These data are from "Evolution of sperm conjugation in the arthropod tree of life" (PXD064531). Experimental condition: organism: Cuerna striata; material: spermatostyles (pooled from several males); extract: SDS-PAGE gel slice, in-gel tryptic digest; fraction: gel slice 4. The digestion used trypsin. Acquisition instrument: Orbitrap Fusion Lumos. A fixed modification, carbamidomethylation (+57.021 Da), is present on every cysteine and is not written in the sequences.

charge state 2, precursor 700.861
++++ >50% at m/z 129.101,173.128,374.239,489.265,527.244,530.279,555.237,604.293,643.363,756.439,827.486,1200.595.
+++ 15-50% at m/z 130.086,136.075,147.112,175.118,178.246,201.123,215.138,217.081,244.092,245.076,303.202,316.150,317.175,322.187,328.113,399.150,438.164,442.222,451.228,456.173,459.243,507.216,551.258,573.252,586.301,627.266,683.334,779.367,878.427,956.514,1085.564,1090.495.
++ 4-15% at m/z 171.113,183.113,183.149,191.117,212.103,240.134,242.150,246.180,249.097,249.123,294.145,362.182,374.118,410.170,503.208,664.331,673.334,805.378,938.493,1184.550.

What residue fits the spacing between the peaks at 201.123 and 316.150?
The difference is 115.027, which corresponds to aspartate (D), residue mass 115.027.

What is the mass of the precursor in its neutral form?
Neutral mass = 2 × (m/z − 1.00728) = 1399.707 Da.

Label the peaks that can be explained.
175.118 (y1), 322.187 (y2), 459.243 (y3), 530.279 (y4), 643.363 (y5), 756.439 (y6), 827.486 (y7), 956.514 (y8), 1085.564 (y9), 1200.595 (y10), 201.123 (b2), 316.150 (b3), 442.222 (y3-NH3), 183.113 (b2-H2O), 627.266 (b6-H2O), 173.128 (a2), 217.081 (internal-DE-CO), 245.076 (internal-DE), 374.118 (internal-DEE)

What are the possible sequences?
SLDEEAIIAHFR - confident

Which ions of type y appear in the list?
y1, y2, y3, y4, y5, y6, y7, y8, y9 and y10.

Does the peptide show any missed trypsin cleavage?
No, none.

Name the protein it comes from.
4-hydroxy-2-oxoglutarate aldolase, mitochondrial (g.14537, A0A1B6F1Z0, Cuerna arida), residues 125 to 136.